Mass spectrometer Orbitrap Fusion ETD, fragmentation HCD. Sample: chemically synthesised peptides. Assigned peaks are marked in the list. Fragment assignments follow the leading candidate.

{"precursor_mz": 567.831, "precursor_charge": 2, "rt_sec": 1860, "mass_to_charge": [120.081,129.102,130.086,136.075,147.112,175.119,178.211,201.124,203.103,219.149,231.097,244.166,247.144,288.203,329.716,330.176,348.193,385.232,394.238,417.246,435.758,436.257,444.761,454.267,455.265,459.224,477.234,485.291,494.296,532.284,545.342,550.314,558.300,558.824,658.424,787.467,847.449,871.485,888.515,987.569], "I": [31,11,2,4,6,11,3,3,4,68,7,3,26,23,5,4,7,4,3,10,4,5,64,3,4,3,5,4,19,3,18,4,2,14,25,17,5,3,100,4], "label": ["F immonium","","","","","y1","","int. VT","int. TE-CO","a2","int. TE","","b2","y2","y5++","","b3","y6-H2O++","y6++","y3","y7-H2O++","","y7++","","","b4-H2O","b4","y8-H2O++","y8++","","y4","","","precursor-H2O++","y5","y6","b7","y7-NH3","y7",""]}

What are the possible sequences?
FVTELKELR [confident]